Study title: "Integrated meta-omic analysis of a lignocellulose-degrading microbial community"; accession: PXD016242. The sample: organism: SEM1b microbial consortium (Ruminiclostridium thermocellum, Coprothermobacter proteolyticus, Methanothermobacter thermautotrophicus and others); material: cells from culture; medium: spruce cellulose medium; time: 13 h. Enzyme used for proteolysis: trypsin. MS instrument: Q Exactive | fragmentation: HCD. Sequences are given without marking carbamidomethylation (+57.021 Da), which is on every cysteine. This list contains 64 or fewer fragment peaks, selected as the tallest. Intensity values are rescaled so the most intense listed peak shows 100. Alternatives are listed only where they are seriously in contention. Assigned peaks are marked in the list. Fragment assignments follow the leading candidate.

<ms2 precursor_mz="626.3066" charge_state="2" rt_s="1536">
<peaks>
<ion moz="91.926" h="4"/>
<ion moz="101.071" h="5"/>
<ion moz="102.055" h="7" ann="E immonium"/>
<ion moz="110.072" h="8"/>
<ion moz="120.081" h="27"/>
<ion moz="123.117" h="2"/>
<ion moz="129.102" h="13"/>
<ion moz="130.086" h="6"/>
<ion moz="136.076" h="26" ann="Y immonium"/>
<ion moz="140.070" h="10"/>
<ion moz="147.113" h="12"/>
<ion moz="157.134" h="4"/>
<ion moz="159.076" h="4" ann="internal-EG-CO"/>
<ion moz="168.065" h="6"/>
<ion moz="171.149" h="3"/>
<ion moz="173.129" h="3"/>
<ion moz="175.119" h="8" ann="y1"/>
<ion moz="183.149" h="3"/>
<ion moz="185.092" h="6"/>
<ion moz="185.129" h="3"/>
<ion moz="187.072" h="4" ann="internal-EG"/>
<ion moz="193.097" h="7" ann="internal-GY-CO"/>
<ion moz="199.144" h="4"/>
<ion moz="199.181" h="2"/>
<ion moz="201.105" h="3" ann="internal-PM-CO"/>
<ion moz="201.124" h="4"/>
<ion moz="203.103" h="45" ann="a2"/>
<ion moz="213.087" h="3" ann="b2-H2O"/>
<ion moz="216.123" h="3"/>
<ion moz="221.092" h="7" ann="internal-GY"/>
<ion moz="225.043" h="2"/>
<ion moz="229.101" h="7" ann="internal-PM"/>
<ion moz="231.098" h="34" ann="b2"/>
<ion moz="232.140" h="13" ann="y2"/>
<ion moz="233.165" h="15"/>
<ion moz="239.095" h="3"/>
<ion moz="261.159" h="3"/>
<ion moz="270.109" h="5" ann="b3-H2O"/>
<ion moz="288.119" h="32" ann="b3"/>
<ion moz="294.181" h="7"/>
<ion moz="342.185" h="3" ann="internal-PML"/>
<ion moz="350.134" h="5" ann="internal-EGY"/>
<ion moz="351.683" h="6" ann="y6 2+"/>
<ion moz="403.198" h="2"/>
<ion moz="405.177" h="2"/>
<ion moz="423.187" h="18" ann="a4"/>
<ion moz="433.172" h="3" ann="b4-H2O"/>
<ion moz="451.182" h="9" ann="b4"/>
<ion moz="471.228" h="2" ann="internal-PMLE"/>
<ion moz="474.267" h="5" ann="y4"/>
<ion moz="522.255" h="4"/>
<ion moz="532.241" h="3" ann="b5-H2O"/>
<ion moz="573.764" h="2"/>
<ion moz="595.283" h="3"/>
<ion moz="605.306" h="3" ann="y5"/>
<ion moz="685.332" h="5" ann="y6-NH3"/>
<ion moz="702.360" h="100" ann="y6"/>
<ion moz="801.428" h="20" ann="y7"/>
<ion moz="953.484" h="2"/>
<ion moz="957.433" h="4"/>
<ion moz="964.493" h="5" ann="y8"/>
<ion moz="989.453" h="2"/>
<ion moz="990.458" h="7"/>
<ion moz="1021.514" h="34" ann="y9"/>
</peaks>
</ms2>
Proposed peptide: TEGYVPMLEGR, probability 0.99
Modifications: none; Calculated mass: 1250.5965 Da; Matched intensity: 70%; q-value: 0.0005; Protein: dCTP deaminase, dUMP-forming (dcd, L7VGK5); Protein positions: 84-94; Taxon: Thermoclostridium stercorarium; Residues the ladder does not order: T1-E2, L8-E9